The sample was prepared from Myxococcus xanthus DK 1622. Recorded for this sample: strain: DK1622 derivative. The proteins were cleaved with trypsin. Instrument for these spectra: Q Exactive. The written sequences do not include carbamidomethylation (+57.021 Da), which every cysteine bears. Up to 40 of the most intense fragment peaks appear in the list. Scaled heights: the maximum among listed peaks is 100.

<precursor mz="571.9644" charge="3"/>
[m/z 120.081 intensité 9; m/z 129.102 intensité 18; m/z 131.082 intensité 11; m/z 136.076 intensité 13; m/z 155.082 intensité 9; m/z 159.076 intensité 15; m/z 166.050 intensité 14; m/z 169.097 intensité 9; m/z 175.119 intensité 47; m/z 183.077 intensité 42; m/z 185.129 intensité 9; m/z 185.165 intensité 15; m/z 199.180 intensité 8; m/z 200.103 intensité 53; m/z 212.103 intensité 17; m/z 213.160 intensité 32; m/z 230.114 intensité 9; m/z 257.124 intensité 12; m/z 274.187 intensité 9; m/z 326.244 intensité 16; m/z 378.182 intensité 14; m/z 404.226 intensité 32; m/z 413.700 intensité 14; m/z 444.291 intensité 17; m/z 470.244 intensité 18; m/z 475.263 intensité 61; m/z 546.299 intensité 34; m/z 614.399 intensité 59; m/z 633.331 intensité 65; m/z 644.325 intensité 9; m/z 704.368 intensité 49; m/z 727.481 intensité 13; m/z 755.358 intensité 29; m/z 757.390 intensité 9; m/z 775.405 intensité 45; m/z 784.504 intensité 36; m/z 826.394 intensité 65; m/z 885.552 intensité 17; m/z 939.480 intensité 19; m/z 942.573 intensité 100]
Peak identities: 175.12 [y1 +R] | 404.23 [y4 +SAA] | 475.26 [y5 +A] | 546.30 [y6 +A] | 633.33 [y7 +S] | 704.37 [y8 +A] | 775.41 [y9 +A] | 169.10 [b2 +AP] | 755.36 [b7] | 826.39 [b8 +A] | 939.48 [b9 +L] | 757.39 [y9-H2O] | 131.08 [AS-CO internal] | 159.08 [AS internal] | 185.13 [AL internal] | 212.10 [AAS-H2O internal] | 230.11 [AAS internal]
Call: APVETEQALAASAASAAR
Posterior probability: 0.99
Chemical formula: C71H120N22O27; Share of listed intensity explained: 49%; Bond coverage: 10 of 17; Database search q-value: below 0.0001; From protein: Acetyltransferase, GNAT family (MXAN_4161, Q1D4T7); Organism: Myxococcus xanthus; Residues the ladder does not order: A1-P2, V3-Q7, S15-A17
Probably mixed in: AQGTGLGLAVVR, charge 2, m/z 571.34; its peaks: 200.10 [b2] | 257.12 [b3] | 274.19 [y2] | 444.29 [y4] | 614.40 [y6] | 727.48 [y7] | 784.50 [y8] | 885.55 [y9] | 942.57 [y10]